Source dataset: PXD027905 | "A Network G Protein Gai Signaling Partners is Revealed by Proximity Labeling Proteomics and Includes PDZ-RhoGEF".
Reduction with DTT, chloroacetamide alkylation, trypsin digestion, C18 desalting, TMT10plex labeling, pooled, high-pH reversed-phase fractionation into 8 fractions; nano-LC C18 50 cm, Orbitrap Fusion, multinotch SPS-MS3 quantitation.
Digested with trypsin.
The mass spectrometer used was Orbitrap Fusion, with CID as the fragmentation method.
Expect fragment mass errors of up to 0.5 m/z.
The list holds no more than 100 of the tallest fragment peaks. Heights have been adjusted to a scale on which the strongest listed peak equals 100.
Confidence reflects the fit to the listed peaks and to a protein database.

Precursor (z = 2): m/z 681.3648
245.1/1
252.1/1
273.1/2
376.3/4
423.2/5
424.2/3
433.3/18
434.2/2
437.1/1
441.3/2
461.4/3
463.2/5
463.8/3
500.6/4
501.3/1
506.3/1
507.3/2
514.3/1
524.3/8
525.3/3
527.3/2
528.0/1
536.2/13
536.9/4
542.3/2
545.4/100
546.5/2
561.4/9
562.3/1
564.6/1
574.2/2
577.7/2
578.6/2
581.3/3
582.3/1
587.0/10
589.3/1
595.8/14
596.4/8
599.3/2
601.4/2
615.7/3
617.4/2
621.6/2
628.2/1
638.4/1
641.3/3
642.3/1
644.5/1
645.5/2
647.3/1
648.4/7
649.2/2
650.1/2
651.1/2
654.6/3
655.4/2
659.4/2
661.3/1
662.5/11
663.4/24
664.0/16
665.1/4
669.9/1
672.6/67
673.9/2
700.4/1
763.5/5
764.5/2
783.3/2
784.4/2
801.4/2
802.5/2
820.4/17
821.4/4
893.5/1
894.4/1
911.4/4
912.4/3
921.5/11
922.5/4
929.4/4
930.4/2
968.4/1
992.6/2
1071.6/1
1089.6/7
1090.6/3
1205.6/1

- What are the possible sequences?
  GNTPATGTTQGK[TMT6plex]
Estimated probability: 0.99

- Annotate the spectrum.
  376.3: y1; 433.3: y2; 561.4: y3; 662.5: y4; 763.5: y5; 820.4: y6; 921.5: y7; 461.4: y7²⁺; 992.6: y8; 1089.6: y9; 545.4: y9²⁺; 595.8: y10²⁺; 542.3: b6; 929.4: b10; 802.5: y6-H2O; 587.0: y10-H2O²⁺; 423.2: b5-H2O; 524.3: b6-H2O; 581.3: b7-H2O; 783.3: b9-H2O; 911.4: b10-H2O; 672.6: precursor-H2O²⁺; 434.2: y2 iso1; 562.3: y3 iso1; 764.5: y5 iso1; 821.4: y6 iso1; 922.5: y7 iso1; 930.4: b10 iso1; 1090.6: y9 iso1